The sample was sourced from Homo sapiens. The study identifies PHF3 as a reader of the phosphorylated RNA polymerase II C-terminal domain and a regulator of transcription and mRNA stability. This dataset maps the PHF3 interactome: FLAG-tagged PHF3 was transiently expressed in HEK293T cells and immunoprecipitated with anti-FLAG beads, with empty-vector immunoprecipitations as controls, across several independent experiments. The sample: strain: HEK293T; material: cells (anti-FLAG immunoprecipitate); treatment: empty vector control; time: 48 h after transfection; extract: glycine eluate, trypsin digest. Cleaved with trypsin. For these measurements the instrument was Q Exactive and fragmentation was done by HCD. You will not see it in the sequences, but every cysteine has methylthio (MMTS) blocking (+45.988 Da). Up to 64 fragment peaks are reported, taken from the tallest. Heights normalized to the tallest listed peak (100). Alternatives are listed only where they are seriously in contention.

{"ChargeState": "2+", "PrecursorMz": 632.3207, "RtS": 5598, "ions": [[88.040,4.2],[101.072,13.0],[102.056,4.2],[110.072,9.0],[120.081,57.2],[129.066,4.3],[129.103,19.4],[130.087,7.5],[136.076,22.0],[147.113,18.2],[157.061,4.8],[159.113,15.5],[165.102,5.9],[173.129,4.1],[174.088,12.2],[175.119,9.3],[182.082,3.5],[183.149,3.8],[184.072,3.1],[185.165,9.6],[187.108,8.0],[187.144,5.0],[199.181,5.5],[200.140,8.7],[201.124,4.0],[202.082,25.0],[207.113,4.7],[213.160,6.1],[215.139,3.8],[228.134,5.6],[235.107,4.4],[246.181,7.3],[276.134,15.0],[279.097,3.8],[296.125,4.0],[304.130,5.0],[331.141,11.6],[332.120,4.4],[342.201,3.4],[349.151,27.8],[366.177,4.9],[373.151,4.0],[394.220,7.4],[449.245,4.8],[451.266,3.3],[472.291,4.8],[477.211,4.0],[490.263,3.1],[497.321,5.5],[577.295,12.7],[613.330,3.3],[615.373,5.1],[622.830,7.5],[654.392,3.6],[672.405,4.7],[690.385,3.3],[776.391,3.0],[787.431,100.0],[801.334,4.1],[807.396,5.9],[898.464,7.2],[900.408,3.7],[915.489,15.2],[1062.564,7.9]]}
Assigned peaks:
490.263,y4+
577.295,y5+ +S
690.385,y6+ +I
787.431,y7+ +P
394.220,y7++
915.489,y8+ +Q
1062.564,y9+ +F
202.082,b2+ +NS
349.151,b3+ +F
477.211,b4+ +Q
898.464,y8-NH3+
449.245,y8-H2O++
184.072,b2-H2O+
331.141,b3-H2O+
174.088,a2+
173.129,internal IS-CO
201.124,internal IS
207.113,internal SF-CO
235.107,internal SF
276.134,internal FQ
654.392,internal PISSLR
88.040,immonium D
101.072,immonium Q
120.081,immonium F
Match: NSFQPISSLRD
Chance of being right: 0.99
Backbone bonds with an ion: 6 of 10
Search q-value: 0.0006
From protein: RNA-binding protein 10 (RBM10, P98175)
Organism: Homo sapiens
Stretches of unproven order: N1-S2, S8-D11